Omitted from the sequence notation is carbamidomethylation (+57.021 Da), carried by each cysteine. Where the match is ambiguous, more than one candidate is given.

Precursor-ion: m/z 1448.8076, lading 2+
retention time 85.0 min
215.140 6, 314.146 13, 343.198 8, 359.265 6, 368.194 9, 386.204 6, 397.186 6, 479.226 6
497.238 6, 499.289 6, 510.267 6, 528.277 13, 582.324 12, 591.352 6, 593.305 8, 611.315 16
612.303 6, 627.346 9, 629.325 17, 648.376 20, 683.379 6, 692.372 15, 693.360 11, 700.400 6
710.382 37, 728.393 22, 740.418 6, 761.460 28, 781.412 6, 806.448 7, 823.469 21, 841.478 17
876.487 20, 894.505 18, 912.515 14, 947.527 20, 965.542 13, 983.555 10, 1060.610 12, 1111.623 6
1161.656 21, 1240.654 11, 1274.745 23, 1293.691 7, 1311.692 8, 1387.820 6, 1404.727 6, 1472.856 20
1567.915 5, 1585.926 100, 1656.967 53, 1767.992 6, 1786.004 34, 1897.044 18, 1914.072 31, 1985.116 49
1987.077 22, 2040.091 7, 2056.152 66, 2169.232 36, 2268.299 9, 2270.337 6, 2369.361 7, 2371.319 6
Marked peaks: y(3) +LVK = 359.265; y(5) +TM = 591.352; y(6) +G = 648.376; y(7) +L = 761.460; y(8) +D = 876.487; y(9) +A = 947.527; y(10) +L = 1060.610; y(11) +T = 1161.656; y(12) +L = 1274.745; y(13) +I = 1387.820; y(15) +PT = 1585.926; y(16) +A = 1656.967; y(17) +E = 1786.004; y(18) +Q = 1914.072; y(19) +A = 1985.116; y(20) +A = 2056.152; y(21) +I = 2169.232; y(22) +V = 2268.299; y(23) +T = 2369.361; b(2) +TL = 215.140; b(3) +Q = 343.198; b(5) +GQ = 528.277; b(6) +T = 629.325; b(7) +V = 728.393; b(8) +I = 841.478; b(9) +A = 912.515; b(10) +A = 983.555; b(11) +Q = 1111.623; b(12) +E = 1240.654; b(13) +A = 1311.692; y(15)-H2O = 1567.915; y(17)-H2O = 1767.992; y(18)-NH3 = 1897.044; b(5)-H2O = 510.267; b(6)-H2O = 611.315; b(6)-NH3 = 612.303; b(7)-H2O = 710.382; b(8)-H2O = 823.469; b(9)-H2O = 894.505; b(10)-H2O = 965.542; b(13)-H2O = 1293.691; a(7) = 700.400; internal QGQ = 314.146; internal GQTV = 386.204
Possible identities:
1. TLQGQTVIAAQEAPTILTLADLGTMLVK 0.99
Modifications: none; Formula: C128H222N32O41S; Theoretical neutral mass: 2895.5991 Da; Error: +0.5 ppm; Share of listed intensity explained: 83%; Bonds covered: 21 of 27; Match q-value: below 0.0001; Protein: Macrolide transporter subunit MacA (macA, A0A6L9JID5); Residues: 199-226; Measured neutral mass: 2895.601 Da; Stretches of unproven order: T1-L2, G4-Q5, P14-T15, T24-M25, L26-K28

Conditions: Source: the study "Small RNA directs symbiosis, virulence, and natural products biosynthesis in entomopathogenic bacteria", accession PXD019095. The sample comes from Photorhabdus laumondii. Digestion enzyme: trypsin. Instrument | Q Exactive.